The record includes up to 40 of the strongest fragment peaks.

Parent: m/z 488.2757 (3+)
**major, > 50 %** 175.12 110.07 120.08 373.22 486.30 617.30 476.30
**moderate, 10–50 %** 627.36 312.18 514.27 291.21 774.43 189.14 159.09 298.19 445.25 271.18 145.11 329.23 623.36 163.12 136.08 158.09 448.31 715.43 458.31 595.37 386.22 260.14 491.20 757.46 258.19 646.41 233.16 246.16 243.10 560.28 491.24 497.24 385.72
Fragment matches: 175.12 y_1 | 120.08 imm. F | 617.30 y_6 | 476.30 b_3 | 445.25 y_4 | 145.11 tag ion | 329.23 b_2 | 158.09 y_1-NH3 | 448.31 a_3 | 715.43 b_6-H2O | 646.41 b_5 | 246.16 y_2 | 560.28 y_5
Candidates:
#1 [iTRAQ4plex]-AIFIGSLGDQAAR (prob. 98%)
Modified residues: an iTRAQ 4-plex tag on the N-terminus; Elemental formula: C62[13C]3H107N18[15N]O19; Precursor mass error: -0.6 ppm; Cleavages seen: 8 of 12; Protein: von Willebrand factor A domain-containing protein 8 (Vwa8, Q8CC88); Location: 1858-1870; Taxon: Mus musculus; Cleavage: one end was not made by the enzyme

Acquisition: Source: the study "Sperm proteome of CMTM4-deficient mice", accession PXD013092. The sample originates from Mus musculus. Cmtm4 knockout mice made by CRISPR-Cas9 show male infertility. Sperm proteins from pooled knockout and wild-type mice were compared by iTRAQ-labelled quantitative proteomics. The sample: material: sperm; itraq mix: Cmtm4 knockout and wild type. The enzyme used for digestion was trypsin. Mass spectrometer used: Q Exactive.